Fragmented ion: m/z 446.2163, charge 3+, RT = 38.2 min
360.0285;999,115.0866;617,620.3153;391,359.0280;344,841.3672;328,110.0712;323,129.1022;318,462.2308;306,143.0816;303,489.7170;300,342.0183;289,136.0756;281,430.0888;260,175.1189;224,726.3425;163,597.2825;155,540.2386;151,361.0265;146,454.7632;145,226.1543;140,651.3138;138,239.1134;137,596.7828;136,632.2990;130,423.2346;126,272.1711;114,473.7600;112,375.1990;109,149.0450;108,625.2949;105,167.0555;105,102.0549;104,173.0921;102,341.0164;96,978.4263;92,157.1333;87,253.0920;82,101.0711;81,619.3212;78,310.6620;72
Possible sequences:
1. M(+15.99)NETPKPNSFR [highly likely]
Formula: C56H89N17O19S
Theoretical neutral mass: 1335.6241 Da
Matched intensity: 12%
Backbone bonds with an ion: 4 of 10
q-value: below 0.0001
Peak identities: 102.05 (Imm-E), 175.12 (y1), 310.66 (y5^2), 423.23 (y7^2), 473.76 (y8^2), 620.32 (y5)
Probable co-eluting peptide: AALTHDTYSAER (3+), giving 143.08 (b2), 375.20 (y3), 462.23 (y4), 625.29 (y5), 726.34 (y6), 841.37 (y7), 978.43 (y8)

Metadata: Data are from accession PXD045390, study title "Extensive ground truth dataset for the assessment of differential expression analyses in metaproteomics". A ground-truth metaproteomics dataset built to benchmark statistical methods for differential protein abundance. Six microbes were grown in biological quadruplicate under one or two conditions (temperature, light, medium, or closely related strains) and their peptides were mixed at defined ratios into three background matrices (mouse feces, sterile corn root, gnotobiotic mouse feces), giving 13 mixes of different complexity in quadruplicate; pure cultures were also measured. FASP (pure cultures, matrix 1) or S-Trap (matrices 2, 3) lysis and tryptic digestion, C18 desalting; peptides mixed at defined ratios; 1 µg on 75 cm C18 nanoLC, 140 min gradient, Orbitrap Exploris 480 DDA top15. Enzyme used for proteolysis: trypsin. Spectra were acquired by HCD fragmentation; the instrument was Orbitrap Exploris 480.